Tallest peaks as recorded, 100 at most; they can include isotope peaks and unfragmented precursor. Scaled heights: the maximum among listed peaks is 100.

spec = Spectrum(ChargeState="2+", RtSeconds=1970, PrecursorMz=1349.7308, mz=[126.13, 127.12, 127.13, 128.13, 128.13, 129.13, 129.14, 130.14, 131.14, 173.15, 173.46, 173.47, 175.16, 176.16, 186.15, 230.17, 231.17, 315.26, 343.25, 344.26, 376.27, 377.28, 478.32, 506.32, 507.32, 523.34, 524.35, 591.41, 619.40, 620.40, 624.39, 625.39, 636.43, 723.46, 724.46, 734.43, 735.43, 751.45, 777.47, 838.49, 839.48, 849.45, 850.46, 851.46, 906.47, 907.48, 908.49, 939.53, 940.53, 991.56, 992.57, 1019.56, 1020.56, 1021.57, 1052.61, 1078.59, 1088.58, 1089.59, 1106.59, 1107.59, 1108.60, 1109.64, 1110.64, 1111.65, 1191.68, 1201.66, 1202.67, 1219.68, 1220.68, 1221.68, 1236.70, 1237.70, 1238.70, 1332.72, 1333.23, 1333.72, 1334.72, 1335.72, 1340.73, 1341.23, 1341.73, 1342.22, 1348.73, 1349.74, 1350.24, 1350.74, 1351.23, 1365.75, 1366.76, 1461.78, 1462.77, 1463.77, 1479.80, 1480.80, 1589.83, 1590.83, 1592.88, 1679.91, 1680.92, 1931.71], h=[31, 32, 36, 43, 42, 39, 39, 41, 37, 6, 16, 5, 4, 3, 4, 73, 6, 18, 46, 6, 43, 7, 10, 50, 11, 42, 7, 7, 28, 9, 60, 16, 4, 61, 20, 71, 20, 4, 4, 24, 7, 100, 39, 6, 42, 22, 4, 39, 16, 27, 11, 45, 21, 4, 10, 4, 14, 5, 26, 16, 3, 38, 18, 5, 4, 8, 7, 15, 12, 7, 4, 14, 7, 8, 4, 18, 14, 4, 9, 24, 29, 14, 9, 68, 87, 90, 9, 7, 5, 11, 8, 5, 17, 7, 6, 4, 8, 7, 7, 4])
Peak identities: y1 +K[+229.1629] = 376.27 | y2 +F = 523.34 | y3 +T = 624.39 | y4 +V = 723.46 | y5 +D = 838.49 | y6 +T = 939.53 | y7 +I = 1052.61 | y8 +G = 1109.64 | y9 +Q = 1237.70 | y10 +Q = 1365.75 | y11 +N = 1479.80 | y12 +L = 1592.88 | y13 +S = 1679.91 | b1 +[+229.1629]-L = 343.25 | b2 +Y = 506.32 | b3 +L = 619.40 | b4 +D = 734.43 | b5 +D = 849.45 | b6 +G = 906.47 | b7 +I = 1019.56 | b8 +S = 1106.59 | b9 +L = 1219.68 | b10 +N = 1333.72 | b11 +Q = 1461.78 | b12 +Q = 1589.83 | b8-H2O = 1088.58 | b9-H2O = 1201.66 | a1 = 315.26 | a2 = 478.32 | a3 = 591.41 | a7 = 991.56 | a8 = 1078.59 | a9 = 1191.68 | p-H2O 2+ = 1340.73 | p-NH3 2+ = 1341.23 | p 2+ = 1349.74 | tag ion = 230.17 | reporter = 126.13 | reporter = 127.12 | reporter = 127.13 | reporter = 128.13 | reporter = 128.13 | reporter = 129.13 | reporter = 129.14 | reporter = 130.14 | reporter = 131.14 | tag ion 13C = 231.17 | b1 13C = 344.26 | y1 13C = 377.28 | b2 13C = 507.32 | y2 13C = 524.35 | b3 13C = 620.40 | y3 13C = 625.39 | y4 13C = 724.46 | b4 13C = 735.43 | y5 13C = 839.48 | b5 13C = 850.46 | b5 13C2 = 851.46 | b6 13C = 907.48 | b6 13C2 = 908.49 | y6 13C = 940.53 | a7 13C = 992.57 | b7 13C = 1020.56 | b7 13C2 = 1021.57 | b8-H2O 13C = 1089.59 | b8 13C = 1107.59 | b8 13C2 = 1108.60 | y8 13C = 1110.64 | y8 13C2 = 1111.65 | b9-H2O 13C = 1202.67 | b9 13C = 1220.68 | b9 13C2 = 1221.68 | y9 13C = 1238.70 | b10 13C = 1334.72 | b10 13C2 = 1335.72 | p-NH3 2+ 13C = 1341.73 | p-NH3 2+ 13C2 = 1342.22 | p 2+ 13C = 1350.24 | p 2+ 13C2 = 1350.74 | p 2+ 13C3 = 1351.23 | y10 13C = 1366.76 | b11 13C = 1462.77 | b11 13C2 = 1463.77 | y11 13C = 1480.80 | b12 13C = 1590.83 | y13 13C = 1680.92
Likeliest peptide: [+229.1629]-LYLDDGISLNQQGITDVTFK[+229.1629]
Estimated probability: 0.99
Modifications: a TMT 6/10/11-plex tag on the N-terminus and a TMT 6/10/11-plex tag on K20; Formula: C116[13C]8H198N26[15N]2O38; Precursor error: -5.9 ppm; Backbone bonds with an ion: 19 of 19; Protein match: Probable alpha/beta-glucosidase agdC (CTHT_0050770, G0SD45); Location: 847-866; Order taken from the database: none

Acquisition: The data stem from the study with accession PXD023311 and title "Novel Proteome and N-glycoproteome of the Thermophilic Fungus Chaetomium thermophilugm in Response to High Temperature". Taxon: Thermochaetoides thermophila. enzyme=trypsin. How were the spectra acquired? On Q Exactive Plus, using HCD.